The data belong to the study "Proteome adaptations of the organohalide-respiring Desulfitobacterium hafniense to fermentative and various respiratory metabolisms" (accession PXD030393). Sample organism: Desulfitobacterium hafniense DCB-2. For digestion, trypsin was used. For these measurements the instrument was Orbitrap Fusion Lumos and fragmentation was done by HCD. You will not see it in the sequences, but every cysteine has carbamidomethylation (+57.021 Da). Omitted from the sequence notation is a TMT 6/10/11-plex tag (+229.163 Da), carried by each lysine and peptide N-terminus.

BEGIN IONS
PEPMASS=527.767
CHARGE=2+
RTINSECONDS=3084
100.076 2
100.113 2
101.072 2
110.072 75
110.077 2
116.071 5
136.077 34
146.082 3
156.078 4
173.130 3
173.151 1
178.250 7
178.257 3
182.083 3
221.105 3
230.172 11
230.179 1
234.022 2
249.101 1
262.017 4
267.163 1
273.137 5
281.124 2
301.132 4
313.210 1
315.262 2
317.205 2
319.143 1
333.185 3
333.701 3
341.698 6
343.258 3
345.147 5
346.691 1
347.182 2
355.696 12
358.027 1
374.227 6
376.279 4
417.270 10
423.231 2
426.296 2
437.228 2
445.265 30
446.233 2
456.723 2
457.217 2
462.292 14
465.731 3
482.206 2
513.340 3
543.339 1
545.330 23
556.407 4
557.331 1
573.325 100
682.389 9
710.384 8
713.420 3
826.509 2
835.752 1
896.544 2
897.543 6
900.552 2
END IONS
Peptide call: SGAQHYY [0.95]
Modifications: only the fixed ones; Molecular formula: C45[13C]4H68N11[15N]O14; Theoretical neutral mass: 1053.5082 Da; Matched intensity: 73%; Backbone bonds with an ion: 6 of 6; Protein match: Pyruvate phosphate dikinase PEP/pyruvate-binding (Dhaf_1117, B8FZV3); Neutral mass: 1053.519 Da
Peak identities: [(101.072, "imm Q"), (110.072, "imm H"), (136.077, "imm Y"), (182.083, "y_1"), (230.172, "tag ion"), (273.137, "internal HY-CO"), (301.132, "internal HY"), (317.205, "b_1"), (345.147, "y_2"), (346.691, "b_5-H2O^2"), (347.182, "b_5-NH3^2"), (355.696, "b_5^2"), (374.227, "b_2"), (417.270, "a_3"), (437.228, "b_6^2"), (445.265, "b_3"), (482.206, "y_3"), (545.330, "a_4"), (573.325, "b_4"), (682.389, "a_5"), (710.384, "b_5")]